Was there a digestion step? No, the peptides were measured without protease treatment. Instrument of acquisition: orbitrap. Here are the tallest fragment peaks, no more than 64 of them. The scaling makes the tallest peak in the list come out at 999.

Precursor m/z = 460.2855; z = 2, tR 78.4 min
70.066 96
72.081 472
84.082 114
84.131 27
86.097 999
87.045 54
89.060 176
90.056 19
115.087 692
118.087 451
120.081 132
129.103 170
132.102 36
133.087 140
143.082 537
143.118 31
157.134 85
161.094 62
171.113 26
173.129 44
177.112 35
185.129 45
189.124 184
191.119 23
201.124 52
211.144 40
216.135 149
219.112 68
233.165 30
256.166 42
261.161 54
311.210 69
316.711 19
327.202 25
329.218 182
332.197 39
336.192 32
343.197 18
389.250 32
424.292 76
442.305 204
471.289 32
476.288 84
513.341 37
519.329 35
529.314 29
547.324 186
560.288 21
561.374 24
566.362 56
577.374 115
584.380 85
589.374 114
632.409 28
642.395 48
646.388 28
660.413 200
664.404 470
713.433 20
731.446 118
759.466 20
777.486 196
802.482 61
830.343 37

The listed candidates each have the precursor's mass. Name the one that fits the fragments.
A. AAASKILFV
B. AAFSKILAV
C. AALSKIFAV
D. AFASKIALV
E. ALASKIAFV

Option C.

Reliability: 0.99
Fragment assignments: 118.087 -> y1, 189.124 -> y2, 336.192 -> y3, 577.374 -> y5, 664.404 -> y6, 777.486 -> y7, 389.250 -> y7++, 143.082 -> b2, 256.166 -> b3, 343.197 -> b4, 471.289 -> b5, 584.380 -> b6, 731.446 -> b7, 802.482 -> b8, 171.113 -> y2-H2O, 646.388 -> y6-H2O, 566.362 -> b6-H2O, 713.433 -> b7-H2O, 115.087 -> a2, 157.134 -> internal AL-CO, 173.129 -> internal LS-CO, 185.129 -> internal AL, 191.119 -> internal FA-CO, 201.124 -> internal LS, 216.135 -> internal SK, 219.112 -> internal FA, 233.165 -> internal IF-CO, 261.161 -> internal IF, 311.210 -> internal LSK-H2O, 329.218 -> internal LSK, 332.197 -> internal IFA, 442.305 -> internal LSKI, 476.288 -> internal SKIF, 72.081 -> imm(V), 84.082 -> imm(K-NH3), 86.097 -> imm(L/I), 120.081 -> imm(F)